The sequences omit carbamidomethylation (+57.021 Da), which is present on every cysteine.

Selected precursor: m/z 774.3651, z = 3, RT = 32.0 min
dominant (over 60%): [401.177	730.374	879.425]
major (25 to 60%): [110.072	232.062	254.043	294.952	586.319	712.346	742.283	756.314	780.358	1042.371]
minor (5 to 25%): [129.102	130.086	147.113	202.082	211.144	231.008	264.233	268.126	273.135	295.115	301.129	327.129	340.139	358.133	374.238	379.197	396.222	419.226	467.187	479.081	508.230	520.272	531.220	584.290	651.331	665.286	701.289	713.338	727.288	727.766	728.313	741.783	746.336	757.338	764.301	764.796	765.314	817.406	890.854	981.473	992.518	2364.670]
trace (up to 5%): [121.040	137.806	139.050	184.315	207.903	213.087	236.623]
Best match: GASDRPQPTAM(+15.99)NSIVMETGNTK [0.90]
Mods: oxidation on M11 | Formula: C93H157N29O36S2 | Calculated monoisotopic mass: 2320.0787 Da | Mass error: -2.3 ppm | Backbone bonds with an ion: 9 of 21 | Measured neutral mass: 2320.073 Da | Order taken from the database: G1-P6, P8-A10, M11-S13, M16-E17, G19-T21
Labelled peaks: 879.43 = y8 | 712.35 = b7 | 780.36 = y7 | 981.47 = b10 | 520.27 = y5 | 713.34 = b14-NH3++ | 992.52 = y9 | 419.23 = y4 | 129.10 = y1-H2O | 584.29 = b6 | 665.29 = b13++ | 130.09 = y1-NH3 | 147.11 = y1

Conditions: In terms of species, the sample is from Homo sapiens. Fragmentation = HCD.